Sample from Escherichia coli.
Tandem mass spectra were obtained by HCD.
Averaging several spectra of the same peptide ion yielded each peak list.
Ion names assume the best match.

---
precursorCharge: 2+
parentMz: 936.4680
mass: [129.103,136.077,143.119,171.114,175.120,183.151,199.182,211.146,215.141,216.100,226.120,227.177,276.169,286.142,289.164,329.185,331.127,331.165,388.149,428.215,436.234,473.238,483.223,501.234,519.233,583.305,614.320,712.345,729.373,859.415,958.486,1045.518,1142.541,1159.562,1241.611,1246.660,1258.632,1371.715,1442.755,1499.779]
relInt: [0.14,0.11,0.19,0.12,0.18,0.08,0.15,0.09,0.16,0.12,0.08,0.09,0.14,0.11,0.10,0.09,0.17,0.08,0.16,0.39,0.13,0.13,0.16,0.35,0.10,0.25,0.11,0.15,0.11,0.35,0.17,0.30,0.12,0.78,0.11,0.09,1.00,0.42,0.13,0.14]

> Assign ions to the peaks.
175.120 y(1); 289.164 y(2); 436.234 y(3); 583.305 y(4); 712.345 y(5); 859.415 y(6); 958.486 y(7); 1045.518 y(8); 1159.562 y(9); 1258.632 y(10); 1371.715 y(11); 1442.755 y(12); 1499.779 y(13); 171.114 b(2); 286.142 b(3); 501.234 b(6); 614.320 b(7); 1142.541 y(9)-NH3; 1241.611 y(10)-NH3; 483.223 b(6)-H2O; 143.119 a(2); 473.238 a(6); 216.100 internal SGA; 329.185 internal SGAI; 331.127 internal DSGA

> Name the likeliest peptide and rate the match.
#1 GIDSGAIVNSVFEFFNR, very strong